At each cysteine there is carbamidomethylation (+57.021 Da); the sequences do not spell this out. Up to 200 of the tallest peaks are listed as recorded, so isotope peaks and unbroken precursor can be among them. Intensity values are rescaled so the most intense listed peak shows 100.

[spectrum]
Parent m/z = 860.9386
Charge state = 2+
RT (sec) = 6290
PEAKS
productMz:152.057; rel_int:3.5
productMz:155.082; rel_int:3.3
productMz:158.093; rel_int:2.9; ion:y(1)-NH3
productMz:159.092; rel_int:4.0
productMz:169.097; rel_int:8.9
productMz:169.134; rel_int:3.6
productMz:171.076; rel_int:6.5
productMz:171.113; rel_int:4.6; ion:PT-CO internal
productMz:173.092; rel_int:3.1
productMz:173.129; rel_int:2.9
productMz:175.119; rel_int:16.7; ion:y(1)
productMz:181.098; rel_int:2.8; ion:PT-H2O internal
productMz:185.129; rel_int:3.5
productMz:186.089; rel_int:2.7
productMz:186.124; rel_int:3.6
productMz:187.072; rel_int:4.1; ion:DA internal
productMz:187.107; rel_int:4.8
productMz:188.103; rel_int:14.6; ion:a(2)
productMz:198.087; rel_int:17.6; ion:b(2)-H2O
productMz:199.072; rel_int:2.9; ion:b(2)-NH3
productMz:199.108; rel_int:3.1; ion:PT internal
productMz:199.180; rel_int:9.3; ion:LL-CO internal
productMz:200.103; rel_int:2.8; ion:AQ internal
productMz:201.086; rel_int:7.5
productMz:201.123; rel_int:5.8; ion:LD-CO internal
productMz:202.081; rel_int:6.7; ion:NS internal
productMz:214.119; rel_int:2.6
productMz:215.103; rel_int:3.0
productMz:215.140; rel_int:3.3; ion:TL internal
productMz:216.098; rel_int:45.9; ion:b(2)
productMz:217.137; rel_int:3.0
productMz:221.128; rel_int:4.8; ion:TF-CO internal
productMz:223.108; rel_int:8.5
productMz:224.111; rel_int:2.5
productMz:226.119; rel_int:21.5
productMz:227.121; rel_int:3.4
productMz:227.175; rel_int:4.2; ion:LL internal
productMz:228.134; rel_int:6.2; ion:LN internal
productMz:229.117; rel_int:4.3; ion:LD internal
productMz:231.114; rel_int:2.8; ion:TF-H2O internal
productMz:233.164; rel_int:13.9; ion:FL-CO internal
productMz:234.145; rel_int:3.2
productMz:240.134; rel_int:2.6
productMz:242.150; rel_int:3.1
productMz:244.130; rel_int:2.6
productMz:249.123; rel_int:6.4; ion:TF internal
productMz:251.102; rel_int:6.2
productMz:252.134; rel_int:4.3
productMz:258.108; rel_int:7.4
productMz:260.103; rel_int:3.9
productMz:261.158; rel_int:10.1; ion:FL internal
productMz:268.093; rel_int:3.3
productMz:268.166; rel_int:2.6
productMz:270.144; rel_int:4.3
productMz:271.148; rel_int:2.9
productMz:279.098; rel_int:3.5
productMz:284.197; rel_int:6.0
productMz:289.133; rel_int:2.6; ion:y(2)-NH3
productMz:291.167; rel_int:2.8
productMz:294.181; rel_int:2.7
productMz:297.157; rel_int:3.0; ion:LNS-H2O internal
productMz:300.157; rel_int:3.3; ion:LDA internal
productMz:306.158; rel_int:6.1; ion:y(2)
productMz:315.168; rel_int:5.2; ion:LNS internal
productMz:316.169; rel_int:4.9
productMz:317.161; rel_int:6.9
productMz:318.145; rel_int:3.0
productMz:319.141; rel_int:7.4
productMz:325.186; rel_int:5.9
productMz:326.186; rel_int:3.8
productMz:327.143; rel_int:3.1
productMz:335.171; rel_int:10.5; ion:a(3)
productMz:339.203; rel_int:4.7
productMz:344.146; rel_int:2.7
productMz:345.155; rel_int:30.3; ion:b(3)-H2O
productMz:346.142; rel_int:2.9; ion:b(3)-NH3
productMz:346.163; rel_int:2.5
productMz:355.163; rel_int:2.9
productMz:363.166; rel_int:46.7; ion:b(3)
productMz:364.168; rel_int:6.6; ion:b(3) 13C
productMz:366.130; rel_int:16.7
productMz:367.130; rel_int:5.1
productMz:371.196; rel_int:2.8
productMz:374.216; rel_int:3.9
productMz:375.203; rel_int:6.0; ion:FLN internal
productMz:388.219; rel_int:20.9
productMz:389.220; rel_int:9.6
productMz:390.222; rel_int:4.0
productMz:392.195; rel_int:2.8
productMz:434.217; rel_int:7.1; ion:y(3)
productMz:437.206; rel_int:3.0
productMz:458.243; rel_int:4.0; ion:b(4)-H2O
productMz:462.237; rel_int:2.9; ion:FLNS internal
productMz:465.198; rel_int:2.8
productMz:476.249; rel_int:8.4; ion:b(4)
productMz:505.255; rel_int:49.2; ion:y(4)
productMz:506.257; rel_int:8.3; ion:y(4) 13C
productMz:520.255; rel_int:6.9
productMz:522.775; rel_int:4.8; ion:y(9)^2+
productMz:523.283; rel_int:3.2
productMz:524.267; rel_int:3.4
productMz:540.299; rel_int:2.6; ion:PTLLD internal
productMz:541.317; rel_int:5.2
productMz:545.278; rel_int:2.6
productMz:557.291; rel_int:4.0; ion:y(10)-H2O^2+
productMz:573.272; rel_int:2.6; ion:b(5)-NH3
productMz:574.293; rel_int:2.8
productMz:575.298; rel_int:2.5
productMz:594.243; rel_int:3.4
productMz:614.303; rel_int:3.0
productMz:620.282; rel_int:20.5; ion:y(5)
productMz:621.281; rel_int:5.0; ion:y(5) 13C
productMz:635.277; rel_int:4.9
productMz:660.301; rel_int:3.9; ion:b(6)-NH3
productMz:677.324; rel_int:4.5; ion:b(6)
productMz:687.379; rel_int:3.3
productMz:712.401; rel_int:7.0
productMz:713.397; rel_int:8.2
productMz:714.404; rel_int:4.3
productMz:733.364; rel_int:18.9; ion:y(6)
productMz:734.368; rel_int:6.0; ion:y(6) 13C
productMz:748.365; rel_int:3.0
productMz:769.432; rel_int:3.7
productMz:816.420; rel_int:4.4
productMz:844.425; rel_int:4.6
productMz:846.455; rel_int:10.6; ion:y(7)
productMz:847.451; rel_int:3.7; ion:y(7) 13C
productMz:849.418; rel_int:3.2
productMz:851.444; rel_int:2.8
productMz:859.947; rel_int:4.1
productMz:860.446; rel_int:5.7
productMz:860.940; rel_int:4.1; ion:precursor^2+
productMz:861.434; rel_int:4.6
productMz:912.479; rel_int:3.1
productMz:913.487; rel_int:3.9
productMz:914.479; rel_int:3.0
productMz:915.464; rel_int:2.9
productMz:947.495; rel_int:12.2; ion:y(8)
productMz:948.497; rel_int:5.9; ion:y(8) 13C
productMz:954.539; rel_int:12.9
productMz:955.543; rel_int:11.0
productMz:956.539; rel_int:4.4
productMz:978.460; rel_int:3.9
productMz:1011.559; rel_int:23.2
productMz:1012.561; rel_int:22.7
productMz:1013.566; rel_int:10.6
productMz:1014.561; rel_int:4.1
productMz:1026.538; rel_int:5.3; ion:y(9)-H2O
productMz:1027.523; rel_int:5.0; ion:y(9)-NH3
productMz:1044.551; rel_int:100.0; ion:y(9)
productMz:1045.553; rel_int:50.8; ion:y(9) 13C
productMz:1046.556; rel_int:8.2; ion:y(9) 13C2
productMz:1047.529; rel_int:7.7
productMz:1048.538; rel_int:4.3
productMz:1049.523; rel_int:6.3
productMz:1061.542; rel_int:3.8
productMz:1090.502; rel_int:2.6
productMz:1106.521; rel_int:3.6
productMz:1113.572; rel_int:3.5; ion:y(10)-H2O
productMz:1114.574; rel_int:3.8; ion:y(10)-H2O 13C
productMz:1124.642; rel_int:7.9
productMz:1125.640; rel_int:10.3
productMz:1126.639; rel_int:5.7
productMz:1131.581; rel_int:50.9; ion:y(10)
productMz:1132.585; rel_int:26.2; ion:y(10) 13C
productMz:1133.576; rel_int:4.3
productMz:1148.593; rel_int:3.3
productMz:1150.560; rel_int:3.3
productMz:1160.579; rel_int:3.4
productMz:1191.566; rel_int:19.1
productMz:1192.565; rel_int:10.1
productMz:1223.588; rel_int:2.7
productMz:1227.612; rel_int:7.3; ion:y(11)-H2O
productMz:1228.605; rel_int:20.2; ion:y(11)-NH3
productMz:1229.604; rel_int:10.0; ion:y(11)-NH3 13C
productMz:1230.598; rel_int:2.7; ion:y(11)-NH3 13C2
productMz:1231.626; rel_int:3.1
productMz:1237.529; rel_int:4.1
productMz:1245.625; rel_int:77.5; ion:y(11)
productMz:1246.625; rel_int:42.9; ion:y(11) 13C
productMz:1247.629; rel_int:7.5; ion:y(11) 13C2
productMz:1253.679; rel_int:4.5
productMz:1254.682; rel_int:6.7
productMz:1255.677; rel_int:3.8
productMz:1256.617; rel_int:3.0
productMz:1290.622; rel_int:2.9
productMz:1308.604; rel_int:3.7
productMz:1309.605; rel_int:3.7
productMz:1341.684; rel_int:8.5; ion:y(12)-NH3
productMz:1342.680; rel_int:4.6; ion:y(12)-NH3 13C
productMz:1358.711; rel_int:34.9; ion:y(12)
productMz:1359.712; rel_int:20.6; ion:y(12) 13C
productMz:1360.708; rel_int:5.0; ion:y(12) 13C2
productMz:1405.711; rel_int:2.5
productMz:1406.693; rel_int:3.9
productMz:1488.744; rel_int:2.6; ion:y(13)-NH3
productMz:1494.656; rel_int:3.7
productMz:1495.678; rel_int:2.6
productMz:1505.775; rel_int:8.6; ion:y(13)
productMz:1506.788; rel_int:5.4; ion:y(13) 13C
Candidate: NTFLNSPTLLDAQMR
ID confidence: 99%
Other contenders: none close
PTMs: none; Elemental formula: C74H121N21O24S; Error: +0.7 ppm; Explained intensity: 62%; Cleavages seen: 13 of 14; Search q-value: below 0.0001; Source protein: Methylenetetrahydrofolate--tRNA-(uracil-5-)-methyltransferase TrmFO (trmFO, Q5LST0); Location: 320-334; Organism: Ruegeria pomeroyi
Probably mixed in: SYDVEIGPGLIAEAGAR/2 at m/z 859.44, with 251.102 is b(2) | 366.130 is b(3) | 374.216 is y(4) | 465.198 is b(4) | 574.293 is y(6) | 594.243 is b(5) | 687.379 is y(7) | 954.539 is y(10) | 1011.559 is y(11) | 1124.642 is y(12) | 1253.679 is y(13)

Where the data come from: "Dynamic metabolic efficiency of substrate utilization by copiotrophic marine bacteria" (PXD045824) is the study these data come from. The study covers Alteromonas macleodii and Ruegeria pomeroyi DSS-3. Sample details: strain: DSS-3; material: cells; medium: glucose + acetate. The proteins underwent trypsin digestion. Instrument = Orbitrap Fusion.